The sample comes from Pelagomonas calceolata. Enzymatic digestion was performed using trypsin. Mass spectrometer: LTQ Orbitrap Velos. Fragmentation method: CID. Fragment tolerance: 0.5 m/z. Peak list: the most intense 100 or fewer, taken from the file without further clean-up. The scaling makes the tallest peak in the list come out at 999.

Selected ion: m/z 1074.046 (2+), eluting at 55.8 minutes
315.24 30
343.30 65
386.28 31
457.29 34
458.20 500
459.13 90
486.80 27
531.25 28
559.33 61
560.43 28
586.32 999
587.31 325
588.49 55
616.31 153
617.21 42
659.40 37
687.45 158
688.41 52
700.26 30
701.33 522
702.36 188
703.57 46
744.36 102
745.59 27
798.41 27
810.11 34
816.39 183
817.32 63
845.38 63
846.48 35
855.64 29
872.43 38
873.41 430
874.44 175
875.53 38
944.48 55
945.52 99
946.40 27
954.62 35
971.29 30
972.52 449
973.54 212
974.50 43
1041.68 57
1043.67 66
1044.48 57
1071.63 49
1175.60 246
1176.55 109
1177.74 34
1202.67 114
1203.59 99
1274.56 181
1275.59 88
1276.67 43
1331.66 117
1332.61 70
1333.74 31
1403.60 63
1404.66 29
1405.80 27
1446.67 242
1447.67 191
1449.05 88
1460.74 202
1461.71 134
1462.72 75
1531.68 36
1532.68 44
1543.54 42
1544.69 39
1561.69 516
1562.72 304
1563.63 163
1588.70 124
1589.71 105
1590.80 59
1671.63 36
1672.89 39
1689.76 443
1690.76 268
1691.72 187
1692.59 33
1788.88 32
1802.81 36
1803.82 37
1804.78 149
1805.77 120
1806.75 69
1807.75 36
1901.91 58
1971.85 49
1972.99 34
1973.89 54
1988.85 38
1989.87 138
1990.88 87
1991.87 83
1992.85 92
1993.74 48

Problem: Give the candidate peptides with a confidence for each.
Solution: [+229.1629]-IDTGAGEVVMEDDGAIVAR
Probability: 0.99

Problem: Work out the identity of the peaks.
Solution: 315.24 [a1]; 343.30 [b1]; 458.20 [b2 or y4]; 531.25 [a3]; 559.33 [b3]; 560.43 [b3 13C]; 586.32 [y6]; 587.31 [y6 13C]; 616.31 [b4]; 617.21 [b4 13C]; 659.40 [a5]; 687.45 [b5]; 688.41 [b5 13C]; 701.33 [y7]; 744.36 [b6]; 798.41 [y8-H2O]; 816.39 [y8]; 817.32 [y8 13C]; 873.41 [b7]; 874.44 [b7 13C]; 944.48 [a8]; 945.52 [y9]; 946.40 [y9 13C]; 954.62 [b8-H2O]; 972.52 [b8]; 973.54 [b8 13C]; 1071.63 [b9]; 1175.60 [y11]; 1176.55 [y11 13C]; 1202.67 [b10]; 1203.59 [b10 13C]; 1274.56 [y12]; 1275.59 [y12 13C]; 1331.66 [b11]; 1332.61 [b11 13C]; 1403.60 [y13]; 1404.66 [y13 13C]; 1446.67 [b12]; 1447.67 [b12 13C]; 1460.74 [y14]; 1461.71 [y14 13C]; 1531.68 [y15]; 1561.69 [b13]; 1562.72 [b13 13C]; 1588.70 [y16]; 1589.71 [y16 13C]; 1689.76 [y17]; 1690.76 [y17 13C]; 1802.81 [b16]; 1803.82 [b16 13C]; 1804.78 [y18]; 1805.77 [y18 13C]; 1901.91 [b17]